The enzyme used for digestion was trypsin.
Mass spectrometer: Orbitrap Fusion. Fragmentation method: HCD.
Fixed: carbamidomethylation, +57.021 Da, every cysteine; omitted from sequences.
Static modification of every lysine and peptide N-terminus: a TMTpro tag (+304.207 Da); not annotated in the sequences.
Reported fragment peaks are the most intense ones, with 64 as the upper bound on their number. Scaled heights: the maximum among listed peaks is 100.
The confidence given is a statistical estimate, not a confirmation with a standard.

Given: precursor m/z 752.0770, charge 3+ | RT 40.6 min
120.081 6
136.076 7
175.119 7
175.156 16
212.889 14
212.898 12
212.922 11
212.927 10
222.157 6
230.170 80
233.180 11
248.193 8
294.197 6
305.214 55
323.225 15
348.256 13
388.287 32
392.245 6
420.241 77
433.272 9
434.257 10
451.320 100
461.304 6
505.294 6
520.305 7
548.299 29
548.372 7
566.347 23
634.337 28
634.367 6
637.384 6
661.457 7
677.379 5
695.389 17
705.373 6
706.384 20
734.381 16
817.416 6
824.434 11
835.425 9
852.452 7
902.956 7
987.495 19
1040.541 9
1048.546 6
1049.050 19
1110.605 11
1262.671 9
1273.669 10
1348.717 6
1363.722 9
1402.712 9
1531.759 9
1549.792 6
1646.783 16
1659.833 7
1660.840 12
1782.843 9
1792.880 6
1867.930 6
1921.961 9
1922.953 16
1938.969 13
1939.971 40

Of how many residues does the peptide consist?
Its length is 10 residues.

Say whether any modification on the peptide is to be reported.
No, there is none to report.

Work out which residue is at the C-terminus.
Lysine, symbol K.

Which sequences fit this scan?
DQWTKYEEDK
Probability correct: 99%

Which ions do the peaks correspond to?
- 451.320: y_1
- 566.347: y_2
- 695.389: y_3
- 824.434: y_4
- 987.495: y_5
- 420.241: b_1
- 548.299: b_2
- 734.381: b_3
- 835.425: b_4
- 634.367: b_5++
- 677.379: y_3-H2O
- 817.416: b_4-H2O
- 392.245: a_1
- 520.305: a_2
- 706.384: a_3
- 136.076: imm Y
- 305.214: tag ion

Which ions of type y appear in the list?
y1, y2, y3, y4 and y5.

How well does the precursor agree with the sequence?
The expected m/z is 752.0772, making the error -0.3 ppm.

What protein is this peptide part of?
Cytochrome b-c1 complex subunit 7 (Uqcrb, K3W4V0), residues 79 to 88; number of other genes with the same peptide: 1.